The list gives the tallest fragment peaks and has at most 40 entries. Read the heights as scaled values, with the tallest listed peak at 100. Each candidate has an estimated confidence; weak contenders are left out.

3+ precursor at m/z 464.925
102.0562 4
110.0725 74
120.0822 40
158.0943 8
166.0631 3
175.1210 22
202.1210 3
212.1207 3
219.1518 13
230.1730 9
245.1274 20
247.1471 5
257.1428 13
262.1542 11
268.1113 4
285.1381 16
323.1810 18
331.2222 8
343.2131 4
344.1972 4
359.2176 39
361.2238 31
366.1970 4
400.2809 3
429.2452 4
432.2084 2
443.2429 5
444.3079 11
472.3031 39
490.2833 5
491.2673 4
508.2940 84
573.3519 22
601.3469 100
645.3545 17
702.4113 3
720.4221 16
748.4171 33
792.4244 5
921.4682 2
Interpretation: [TMT6plex]-ELEFHFVSR
Reliability: high, 99%
Runners-up: nothing close
Elemental formula: C62[13C]4H98N15[15N]O17; Calculated mass: 1391.7400 Da; Share of listed intensity explained: 96%; Cleavages seen: 8 of 8; Protein match: Lon protease (lon, B8FVH1); Residues: 751-759; Observed mass: 1391.753 Da; Residues whose order the peaks leave open: none
Fragment assignments:
102.0562 4 imm. E
110.0725 74 imm. H
120.0822 40 imm. F
158.0943 8 y1-NH3
166.0631 3 ?
175.1210 22 y1
202.1210 3 ?
212.1207 3 ?
219.1518 13 int. FV-CO
230.1730 9 cleaved tag
245.1274 20 y2-NH3
247.1471 5 int. FV
257.1428 13 int. FH-CO
262.1542 11 y2
268.1113 4 ?
285.1381 16 int. FH
323.1810 18 y5 2+
331.2222 8 a1
343.2131 4 y3-H2O
344.1972 4 y3-NH3
359.2176 39 b1
361.2238 31 y3
366.1970 4 ?
400.2809 3 ?
429.2452 4 ?
432.2084 2 int. FHF
443.2429 5 b5 2+
444.3079 11 a2
472.3031 39 b2
490.2833 5 y4-H2O
491.2673 4 y4-NH3
508.2940 84 y4
573.3519 22 a3
601.3469 100 b3
645.3545 17 y5
702.4113 3 ?
720.4221 16 a4
748.4171 33 b4
792.4244 5 y6
921.4682 2 y7

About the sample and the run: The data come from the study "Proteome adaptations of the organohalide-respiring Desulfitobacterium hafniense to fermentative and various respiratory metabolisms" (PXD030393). Organism(s): Desulfitobacterium hafniense DCB-2. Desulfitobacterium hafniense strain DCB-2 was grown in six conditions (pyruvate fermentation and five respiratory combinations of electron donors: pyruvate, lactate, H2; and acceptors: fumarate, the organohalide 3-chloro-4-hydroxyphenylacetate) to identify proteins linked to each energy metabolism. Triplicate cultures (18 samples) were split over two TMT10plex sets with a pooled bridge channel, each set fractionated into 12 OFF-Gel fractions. The sample: strain: DCB-2; material: cells; extract: OFF-Gel peptide fraction; fraction: 05. Digestion protease: trypsin. The spectra come from Orbitrap Fusion Lumos, and fragmentation was by HCD.